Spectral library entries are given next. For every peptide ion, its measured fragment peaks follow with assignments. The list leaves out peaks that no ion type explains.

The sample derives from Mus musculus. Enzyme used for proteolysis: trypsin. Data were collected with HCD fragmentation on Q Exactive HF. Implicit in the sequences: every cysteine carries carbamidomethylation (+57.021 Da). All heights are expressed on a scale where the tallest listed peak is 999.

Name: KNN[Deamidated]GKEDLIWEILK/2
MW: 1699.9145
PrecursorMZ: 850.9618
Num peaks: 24
129.102 999 y1-H2O
130.086 293 y1-NH3
147.113 542 y1
159.092 546 imm(W)
243.145 120 b2
260.197 382 y2
358.172 274 b3
373.281 117 y3
664.829 142 b11 2+
688.407 225 y5
721.371 122 b12 2+
721.872 124 b12 2+ isotope
729.899 126 y12 2+
786.923 156 y13 2+
787.422 190 y13 2+ isotope
841.957 183 precursor-H2O 2+
842.454 252 precursor-NH3 2+
1013.527 149 b9
1158.634 127 y9
1199.612 206 b10
1328.653 132 b11
1343.759 282 y11
1441.726 168 b12
1458.790 218 y12
Certainty: 0.99